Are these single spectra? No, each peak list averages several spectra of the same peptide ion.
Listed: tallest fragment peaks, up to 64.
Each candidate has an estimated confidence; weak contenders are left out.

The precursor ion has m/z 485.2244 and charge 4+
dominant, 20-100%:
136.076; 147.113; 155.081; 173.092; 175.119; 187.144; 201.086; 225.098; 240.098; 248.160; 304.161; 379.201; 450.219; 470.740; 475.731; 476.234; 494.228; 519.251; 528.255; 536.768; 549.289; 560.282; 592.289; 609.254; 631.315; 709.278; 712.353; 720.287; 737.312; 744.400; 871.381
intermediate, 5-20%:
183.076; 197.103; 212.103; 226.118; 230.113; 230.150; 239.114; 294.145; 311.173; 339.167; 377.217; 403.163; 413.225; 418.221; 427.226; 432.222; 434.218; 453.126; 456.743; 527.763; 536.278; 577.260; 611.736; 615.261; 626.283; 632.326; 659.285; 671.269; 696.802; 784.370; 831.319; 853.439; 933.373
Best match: EAAEKDKVSN[Deamidated]QQDDMTK, very likely, 90%
Mods: deamidation on N10
Elemental formula: C77H128N22O34S
Theoretical neutral mass: 1936.8684 Da
Matched intensity: 35%
Protein match: Translation initiation factor IF-2 (infB, P0A705)
Protein's organism: Escherichia coli
Peaks accounted for: 147.113 y(1)+; 173.092 a(2)+; 183.076 b(2)-H2O+; 201.086 b(2)+; 230.150 y(2)-H2O+; 248.160 y(2)+; 379.201 y(3)+; 427.226 b(8)-H2O++; 470.740 b(9)-H2O++; 494.228 y(4)+; 528.255 b(10)-H2O++; 592.289 b(11)-H2O++; 609.254 y(5)+; 626.283 b(6)-H2O+; 696.802 y(12)-NH3++; 720.287 y(6)-NH3+; 737.312 y(6)+; 853.439 b(8)-H2O+

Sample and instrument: Sample: Escherichia coli. Tandem mass spectra were obtained by HCD.